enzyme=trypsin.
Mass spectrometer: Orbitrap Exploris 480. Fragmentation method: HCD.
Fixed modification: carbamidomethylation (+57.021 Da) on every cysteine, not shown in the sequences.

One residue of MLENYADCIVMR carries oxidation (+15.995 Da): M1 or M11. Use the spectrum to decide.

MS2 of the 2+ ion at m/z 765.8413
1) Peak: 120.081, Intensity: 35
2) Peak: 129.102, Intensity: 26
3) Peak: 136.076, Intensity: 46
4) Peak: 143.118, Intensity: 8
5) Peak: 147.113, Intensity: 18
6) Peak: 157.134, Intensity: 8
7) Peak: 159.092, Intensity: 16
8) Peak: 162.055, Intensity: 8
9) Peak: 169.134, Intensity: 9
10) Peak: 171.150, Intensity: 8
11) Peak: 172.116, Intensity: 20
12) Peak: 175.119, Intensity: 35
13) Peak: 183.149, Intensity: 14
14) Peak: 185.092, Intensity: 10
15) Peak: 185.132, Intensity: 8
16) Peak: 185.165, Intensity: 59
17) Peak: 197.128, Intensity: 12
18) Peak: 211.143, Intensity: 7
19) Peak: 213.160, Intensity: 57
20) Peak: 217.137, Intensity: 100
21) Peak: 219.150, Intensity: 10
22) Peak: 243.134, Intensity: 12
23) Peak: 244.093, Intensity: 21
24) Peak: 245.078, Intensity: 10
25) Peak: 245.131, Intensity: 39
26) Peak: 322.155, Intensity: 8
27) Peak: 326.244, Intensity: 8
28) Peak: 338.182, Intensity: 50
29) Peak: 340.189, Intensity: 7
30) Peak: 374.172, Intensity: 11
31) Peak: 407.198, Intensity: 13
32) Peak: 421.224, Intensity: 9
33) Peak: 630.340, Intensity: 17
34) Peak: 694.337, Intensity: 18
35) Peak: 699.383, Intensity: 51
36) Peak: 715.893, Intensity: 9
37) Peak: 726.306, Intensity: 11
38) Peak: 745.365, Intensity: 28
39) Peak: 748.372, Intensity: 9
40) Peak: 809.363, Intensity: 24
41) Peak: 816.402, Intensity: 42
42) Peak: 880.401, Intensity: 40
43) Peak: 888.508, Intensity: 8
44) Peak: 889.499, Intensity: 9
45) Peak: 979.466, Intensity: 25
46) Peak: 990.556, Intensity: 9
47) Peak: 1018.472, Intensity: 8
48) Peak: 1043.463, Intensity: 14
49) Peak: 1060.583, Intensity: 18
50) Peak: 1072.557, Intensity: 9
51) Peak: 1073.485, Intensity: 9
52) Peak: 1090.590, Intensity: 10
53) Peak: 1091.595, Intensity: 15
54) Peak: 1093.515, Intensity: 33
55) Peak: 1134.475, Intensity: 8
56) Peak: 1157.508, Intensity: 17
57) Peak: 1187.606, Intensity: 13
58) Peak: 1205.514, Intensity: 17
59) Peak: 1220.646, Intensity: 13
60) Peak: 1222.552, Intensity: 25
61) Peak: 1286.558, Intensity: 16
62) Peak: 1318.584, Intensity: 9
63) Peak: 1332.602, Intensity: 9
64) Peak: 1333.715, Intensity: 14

M11 accounts for b2 at 245.131, y6 at 809.363 and y7 at 880.401, which M1 cannot do. The modified residue is M11: MLENYADCIVM(+15.99)R.

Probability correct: 99%
Marked peaks:
| m/z | ion |
|---|---|
| 136.076 | immonium Y |
| 175.119 | y1 |
| 217.137 | a2 |
| 245.131 | b2 |
| 322.155 | y2 |
| 374.172 | b3 |
| 421.224 | y3 |
| 630.340 | y5-CH4SO |
| 694.337 | y5 |
| 745.365 | y6-CH4SO |
| 809.363 | y6 |
| 816.402 | y7-CH4SO |
| 880.401 | y7 |
| 979.466 | y8-CH4SO |
| 1043.463 | y8 |
| 1093.515 | y9-CH4SO |
| 1157.508 | y9 |
| 1222.552 | y10-CH4SO |
| 1286.558 | y10 |